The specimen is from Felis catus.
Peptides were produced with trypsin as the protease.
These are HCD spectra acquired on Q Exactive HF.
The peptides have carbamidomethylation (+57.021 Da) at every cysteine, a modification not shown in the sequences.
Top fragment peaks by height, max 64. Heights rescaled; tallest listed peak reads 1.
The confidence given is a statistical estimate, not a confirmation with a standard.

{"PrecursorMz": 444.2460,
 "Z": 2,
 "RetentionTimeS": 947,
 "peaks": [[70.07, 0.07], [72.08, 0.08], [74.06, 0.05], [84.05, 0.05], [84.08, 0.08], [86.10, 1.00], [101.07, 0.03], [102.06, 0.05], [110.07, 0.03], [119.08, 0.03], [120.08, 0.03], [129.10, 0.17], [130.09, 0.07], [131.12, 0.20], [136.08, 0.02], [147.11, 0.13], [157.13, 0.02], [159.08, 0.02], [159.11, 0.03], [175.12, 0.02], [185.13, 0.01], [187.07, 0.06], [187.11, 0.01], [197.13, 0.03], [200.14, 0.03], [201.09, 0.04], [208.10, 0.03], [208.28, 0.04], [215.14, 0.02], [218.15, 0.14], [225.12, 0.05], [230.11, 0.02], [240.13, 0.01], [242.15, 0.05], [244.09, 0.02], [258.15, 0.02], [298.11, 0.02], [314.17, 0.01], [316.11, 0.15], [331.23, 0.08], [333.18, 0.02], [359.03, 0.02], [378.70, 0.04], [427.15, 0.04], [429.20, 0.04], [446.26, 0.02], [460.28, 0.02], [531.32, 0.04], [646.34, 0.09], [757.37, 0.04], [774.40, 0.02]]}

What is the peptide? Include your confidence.
LQDAEIAK - 99%

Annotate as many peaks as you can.
147.11 (y1+), 218.15 (y2+), 331.23 (y3+), 460.28 (y4+), 531.32 (y5+), 646.34 (y6+), 774.40 (y7+), 242.15 (b2+), 129.10 (y1-H2O+), 130.09 (y1-NH3+), 200.14 (y2-H2O+), 757.37 (y7-NH3+), 378.70 (y7-H2O++), 225.12 (b2-NH3+), 157.13 (internal IA-CO), 159.08 (internal DA-CO), 185.13 (internal IA), 187.07 (internal DA), 201.09 (internal AE), 244.09 (internal QD), 298.11 (internal DAE-H2O), 314.17 (internal AEI), 316.11 (internal DAE), 429.20 (internal DAEI), 84.05 (imm E-H2O), 84.08 (imm K-NH3), 86.10 (imm L/I), 101.07 (imm Q), 102.06 (imm E)